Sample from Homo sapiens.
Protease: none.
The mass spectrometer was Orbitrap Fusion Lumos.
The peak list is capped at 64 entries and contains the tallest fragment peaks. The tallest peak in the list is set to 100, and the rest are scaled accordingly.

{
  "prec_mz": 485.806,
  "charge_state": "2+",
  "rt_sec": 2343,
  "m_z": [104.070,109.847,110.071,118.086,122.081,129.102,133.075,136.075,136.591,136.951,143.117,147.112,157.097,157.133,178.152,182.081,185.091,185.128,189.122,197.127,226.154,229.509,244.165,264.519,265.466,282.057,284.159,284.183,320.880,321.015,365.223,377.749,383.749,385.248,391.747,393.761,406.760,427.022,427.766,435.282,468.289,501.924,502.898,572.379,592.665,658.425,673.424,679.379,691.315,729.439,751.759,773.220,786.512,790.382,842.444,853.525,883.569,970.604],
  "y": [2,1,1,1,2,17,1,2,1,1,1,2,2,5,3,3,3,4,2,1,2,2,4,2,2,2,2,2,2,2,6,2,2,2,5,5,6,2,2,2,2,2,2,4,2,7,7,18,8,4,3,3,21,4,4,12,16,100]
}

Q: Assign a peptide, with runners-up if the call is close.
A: SPKLRSIAV (99%)

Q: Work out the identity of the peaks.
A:
y1	118.086
a2	157.097
b2	185.091
y2	189.122
y7-NH3++	385.248
b7++	391.747
y7++	393.761
y6	658.425
y7	786.512
b8	853.525
y8	883.569
precursor	970.604